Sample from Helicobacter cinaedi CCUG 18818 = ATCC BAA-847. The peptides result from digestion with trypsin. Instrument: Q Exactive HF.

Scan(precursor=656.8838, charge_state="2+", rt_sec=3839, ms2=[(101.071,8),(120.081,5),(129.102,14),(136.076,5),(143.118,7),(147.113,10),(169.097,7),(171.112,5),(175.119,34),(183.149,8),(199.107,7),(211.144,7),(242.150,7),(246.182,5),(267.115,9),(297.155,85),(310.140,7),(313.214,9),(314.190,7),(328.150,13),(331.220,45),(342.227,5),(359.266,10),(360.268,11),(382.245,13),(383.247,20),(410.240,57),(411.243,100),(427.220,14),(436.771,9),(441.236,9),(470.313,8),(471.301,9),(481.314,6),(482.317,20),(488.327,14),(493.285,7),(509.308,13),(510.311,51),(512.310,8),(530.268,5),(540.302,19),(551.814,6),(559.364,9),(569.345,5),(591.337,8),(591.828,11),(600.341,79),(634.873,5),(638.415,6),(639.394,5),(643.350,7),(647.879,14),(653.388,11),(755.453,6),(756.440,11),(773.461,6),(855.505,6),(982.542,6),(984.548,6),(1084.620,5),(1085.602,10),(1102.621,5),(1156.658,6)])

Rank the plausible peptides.
IPTEVLITDRR (prob. 99%)

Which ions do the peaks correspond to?
175.119 → y1
331.220 → y2
773.461 → y6
436.771 → y7^2
1102.621 → y9
551.814 → y9^2
600.341 → y10^2
211.144 → b2
441.236 → b4
540.302 → b5
653.388 → b6
982.542 → b9
314.190 → y2-NH3
530.268 → y4-NH3
643.350 → y5-NH3
755.453 → y6-H2O
756.440 → y6-NH3
855.505 → y7-NH3
984.548 → y8-NH3
1084.620 → y9-H2O
1085.602 → y9-NH3
591.337 → y10-H2O^2
591.828 → y10-NH3^2
183.149 → a2
512.310 → a5
647.879 → precursor-H2O^2
310.140 → internal-PTE-H2O
328.150 → internal-PTE
427.220 → internal-PTEV